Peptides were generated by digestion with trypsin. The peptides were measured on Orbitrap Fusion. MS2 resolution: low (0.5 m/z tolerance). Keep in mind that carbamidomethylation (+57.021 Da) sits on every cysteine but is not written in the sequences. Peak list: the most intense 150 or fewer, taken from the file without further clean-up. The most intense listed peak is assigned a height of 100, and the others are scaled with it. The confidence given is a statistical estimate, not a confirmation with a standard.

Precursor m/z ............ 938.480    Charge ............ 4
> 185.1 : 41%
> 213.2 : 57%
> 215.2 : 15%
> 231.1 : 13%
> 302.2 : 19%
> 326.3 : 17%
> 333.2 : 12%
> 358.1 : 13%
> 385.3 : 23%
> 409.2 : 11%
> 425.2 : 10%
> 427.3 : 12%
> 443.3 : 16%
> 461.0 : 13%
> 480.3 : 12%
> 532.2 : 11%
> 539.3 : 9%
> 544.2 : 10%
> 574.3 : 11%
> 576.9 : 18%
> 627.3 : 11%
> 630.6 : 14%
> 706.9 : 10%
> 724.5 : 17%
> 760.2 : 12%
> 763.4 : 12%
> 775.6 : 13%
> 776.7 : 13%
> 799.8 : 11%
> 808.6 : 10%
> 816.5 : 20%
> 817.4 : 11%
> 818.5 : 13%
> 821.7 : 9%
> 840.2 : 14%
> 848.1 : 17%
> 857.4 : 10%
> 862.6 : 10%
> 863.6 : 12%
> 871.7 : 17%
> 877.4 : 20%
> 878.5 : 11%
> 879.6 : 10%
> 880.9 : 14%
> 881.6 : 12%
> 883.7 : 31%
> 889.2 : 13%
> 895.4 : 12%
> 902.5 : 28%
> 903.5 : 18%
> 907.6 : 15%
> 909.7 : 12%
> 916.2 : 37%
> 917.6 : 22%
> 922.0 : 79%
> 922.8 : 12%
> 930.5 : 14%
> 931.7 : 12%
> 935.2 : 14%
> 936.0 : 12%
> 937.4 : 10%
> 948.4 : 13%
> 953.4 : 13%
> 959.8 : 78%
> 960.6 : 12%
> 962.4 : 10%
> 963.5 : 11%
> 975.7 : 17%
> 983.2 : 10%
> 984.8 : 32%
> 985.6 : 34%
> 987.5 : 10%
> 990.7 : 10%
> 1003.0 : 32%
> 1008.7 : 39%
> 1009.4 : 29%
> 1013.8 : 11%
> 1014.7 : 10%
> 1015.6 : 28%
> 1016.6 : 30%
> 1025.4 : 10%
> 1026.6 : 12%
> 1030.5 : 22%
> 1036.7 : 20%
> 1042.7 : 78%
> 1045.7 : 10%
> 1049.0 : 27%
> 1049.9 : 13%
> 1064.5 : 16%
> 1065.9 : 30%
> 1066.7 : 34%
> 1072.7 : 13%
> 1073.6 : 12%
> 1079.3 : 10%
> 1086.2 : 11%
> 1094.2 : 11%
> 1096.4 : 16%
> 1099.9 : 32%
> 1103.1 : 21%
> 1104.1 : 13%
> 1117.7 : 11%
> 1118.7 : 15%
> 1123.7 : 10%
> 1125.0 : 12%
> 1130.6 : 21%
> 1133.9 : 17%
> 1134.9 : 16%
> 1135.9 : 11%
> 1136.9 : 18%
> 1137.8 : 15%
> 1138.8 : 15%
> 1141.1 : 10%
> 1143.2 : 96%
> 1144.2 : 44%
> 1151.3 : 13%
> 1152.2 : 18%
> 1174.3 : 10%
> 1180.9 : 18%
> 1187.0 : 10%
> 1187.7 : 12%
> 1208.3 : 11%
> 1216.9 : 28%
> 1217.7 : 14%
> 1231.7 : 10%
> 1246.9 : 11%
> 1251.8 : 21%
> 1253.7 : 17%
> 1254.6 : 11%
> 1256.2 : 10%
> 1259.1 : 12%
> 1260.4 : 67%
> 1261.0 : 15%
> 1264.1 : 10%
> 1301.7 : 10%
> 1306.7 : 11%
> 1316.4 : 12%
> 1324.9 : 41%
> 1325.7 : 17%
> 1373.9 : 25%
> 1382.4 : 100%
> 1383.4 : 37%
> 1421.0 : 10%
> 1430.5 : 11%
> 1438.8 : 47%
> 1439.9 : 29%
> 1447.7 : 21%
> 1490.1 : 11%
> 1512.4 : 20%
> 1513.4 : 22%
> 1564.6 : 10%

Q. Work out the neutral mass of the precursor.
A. M = (m/z − 1.00728) × 4 = 3749.891 Da.

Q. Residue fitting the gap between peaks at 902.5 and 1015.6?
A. The gap amounts to 113.1; the matching residue is leucine or isoleucine (L/I) at residue mass 113.1.

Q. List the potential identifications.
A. VLITEATFLDESFSTEHAQALGHTHISQIIENAK
Probability: 99%
Other possibilities: none

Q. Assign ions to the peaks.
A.
y5 574.3
y8 +SQI 902.5
y9 +I 1015.6
y11 +TH 1253.7
y13 +GH 1447.7
y17 2+ 916.2
y18 2+ +H 984.8
y19 2+ +E 1049.0
y20 2+ +T 1099.9
y21 2+ +S 1143.2
y22 2+ +F 1216.9
y23 2+ +S 1260.4
y24 2+ +E 1324.9
y24 3+ 883.7
y25 2+ +D 1382.4
y25 3+ 922.0
y26 2+ +L 1438.8
y26 3+ 959.8
y27 2+ +F 1512.4
y27 3+ 1008.7
y29 3+ +AT 1065.9
b2 +VL 213.2
b3 +I 326.3
b4 +T 427.3
a2 185.1
b6 or y11 2+ 627.3
y8 M+1 903.5
y11 M+1 1254.6

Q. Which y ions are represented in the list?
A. y5, y8, y9, y11, y13, y17, y18, y19, y20, y21, y22, y23, y24, y25, y26, y27 and y29.

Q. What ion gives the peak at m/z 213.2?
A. m/z 213.2 is labelled b2, which refers to the first 2 residues (VL), charge 1+.